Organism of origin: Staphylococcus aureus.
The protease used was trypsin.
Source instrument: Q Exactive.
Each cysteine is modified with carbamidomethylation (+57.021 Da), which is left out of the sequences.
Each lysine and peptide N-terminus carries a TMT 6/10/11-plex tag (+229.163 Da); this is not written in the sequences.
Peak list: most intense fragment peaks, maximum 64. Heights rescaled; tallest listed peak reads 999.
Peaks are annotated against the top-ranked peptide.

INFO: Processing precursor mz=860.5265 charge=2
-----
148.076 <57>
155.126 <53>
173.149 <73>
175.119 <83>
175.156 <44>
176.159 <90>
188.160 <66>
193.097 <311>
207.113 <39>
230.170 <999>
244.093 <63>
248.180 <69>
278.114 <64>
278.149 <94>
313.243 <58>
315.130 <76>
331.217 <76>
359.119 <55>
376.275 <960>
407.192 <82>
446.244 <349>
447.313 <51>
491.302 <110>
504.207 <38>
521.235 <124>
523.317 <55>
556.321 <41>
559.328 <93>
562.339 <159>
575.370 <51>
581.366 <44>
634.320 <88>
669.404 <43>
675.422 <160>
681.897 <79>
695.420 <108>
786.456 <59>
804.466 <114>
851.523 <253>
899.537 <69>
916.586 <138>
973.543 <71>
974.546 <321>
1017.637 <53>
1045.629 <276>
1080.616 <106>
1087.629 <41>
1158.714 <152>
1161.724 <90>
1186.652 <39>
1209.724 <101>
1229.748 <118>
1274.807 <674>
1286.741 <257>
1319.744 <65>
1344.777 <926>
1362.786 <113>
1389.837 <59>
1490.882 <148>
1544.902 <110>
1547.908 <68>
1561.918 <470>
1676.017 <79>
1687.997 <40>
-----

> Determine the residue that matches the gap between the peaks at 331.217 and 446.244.
The separation is 115.027, consistent with aspartate (D) at residue mass 115.027.

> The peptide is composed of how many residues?
The peptide has 9 residues.

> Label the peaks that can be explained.
376.275 -> y1 +K, 491.302 -> y2 +D, 562.339 -> y3 +A, 675.422 -> y4 +I, 804.466 -> y5 +E, 1161.724 -> y6 +K, 581.366 -> y6 2+, 1274.807 -> y7 +I, 1389.837 -> y8 +D, 695.420 -> y8 2+, 331.217 -> b1 +T, 446.244 -> b2 +D, 559.328 -> b3 +I, 916.586 -> b4 +K, 1045.629 -> b5 +E, 523.317 -> b5 2+, 1158.714 -> b6 +I, 1229.748 -> b7 +A, 1344.777 -> b8 +D, 786.456 -> y5-H2O, 1017.637 -> a5, 851.523 -> precursor-H2O 2+, 230.170 -> cleaved tag

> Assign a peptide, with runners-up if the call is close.
TDIKEIADK
Confidence in the match: 99%

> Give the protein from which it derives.
ATP-dependent 6-phosphofructokinase (pfkA, P65694), residues 198 to 206.